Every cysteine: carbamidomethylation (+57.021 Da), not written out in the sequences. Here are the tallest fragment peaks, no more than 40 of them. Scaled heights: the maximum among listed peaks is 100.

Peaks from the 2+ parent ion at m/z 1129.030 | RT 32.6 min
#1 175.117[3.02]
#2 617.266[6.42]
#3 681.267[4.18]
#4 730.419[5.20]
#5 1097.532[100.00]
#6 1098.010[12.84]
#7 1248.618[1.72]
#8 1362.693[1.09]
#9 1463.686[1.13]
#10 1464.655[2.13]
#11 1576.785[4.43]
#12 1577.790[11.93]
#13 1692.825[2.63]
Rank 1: FM[+15.9949]RDDNTLTSGSGEGGQVTLR - low, 60%
Precursor neutral mass: 2256.045 Da
What each peak is:
#1 175.117[3.02] (y1)
#2 617.266[6.42] (b5-CH4SO)
#3 681.267[4.18] (b5)
#4 730.419[5.20] (y7)
#5 1097.532[100.00] (unknown)
#6 1098.010[12.84] (unknown)
#7 1248.618[1.72] (y13)
#8 1362.693[1.09] (unknown)
#9 1463.686[1.13] (unknown)
#10 1464.655[2.13] (unknown)
#11 1576.785[4.43] (y16)
#12 1577.790[11.93] (unknown)
#13 1692.825[2.63] (unknown)

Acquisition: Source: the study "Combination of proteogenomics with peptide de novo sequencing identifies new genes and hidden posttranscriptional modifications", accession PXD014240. This sample is of Sordaria macrospora origin. Digestion: trypsin.